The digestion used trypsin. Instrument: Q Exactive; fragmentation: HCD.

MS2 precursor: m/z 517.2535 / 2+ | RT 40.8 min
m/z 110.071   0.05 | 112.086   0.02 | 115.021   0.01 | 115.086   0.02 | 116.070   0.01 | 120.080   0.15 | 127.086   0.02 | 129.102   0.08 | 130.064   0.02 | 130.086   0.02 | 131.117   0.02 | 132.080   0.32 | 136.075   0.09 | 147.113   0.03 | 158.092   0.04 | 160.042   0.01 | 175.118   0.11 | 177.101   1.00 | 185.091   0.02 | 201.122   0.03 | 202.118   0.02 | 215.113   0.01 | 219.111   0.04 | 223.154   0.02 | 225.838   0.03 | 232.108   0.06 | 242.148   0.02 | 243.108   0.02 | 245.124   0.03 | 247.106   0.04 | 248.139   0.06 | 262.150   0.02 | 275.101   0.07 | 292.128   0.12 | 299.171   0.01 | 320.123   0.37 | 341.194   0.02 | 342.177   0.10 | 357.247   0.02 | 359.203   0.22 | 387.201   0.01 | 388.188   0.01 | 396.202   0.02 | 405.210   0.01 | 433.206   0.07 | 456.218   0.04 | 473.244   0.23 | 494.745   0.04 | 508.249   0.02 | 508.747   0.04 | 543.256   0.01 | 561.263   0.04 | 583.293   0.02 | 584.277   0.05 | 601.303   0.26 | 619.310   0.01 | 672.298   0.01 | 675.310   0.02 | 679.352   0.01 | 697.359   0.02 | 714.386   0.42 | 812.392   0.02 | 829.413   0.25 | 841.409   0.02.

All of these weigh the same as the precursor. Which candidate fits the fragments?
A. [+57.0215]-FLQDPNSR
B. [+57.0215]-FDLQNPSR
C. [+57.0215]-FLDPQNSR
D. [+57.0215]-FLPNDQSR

B, sequence [+57.0215]-FDLQNPSR.

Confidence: fairly confident
What each peak is: imm(R-NH3) at 112.086, imm(F) at 120.080, y1-NH3 at 158.092, y1 at 175.118, a1 at 177.101, int(PS) at 185.091, int(QN-CO) at 215.113, int(LQ) at 242.148, int(QN) at 243.108, y2-NH3 at 245.124, y2 at 262.150, a2 at 292.128, b2 at 320.123, y3-H2O at 341.194, y3-NH3 at 342.177, y3 at 359.203, a3 at 405.210, b3 at 433.206, y4-NH3 at 456.218, y4 at 473.244, p-H2O 2+ at 508.249, p-NH3 2+ at 508.747, b4-H2O at 543.256, b4 at 561.263, y5-H2O at 583.293, y5-NH3 at 584.277, y5 at 601.303, b5 at 675.310, y6-NH3 at 697.359, y6 at 714.386, y7-NH3 at 812.392, y7 at 829.413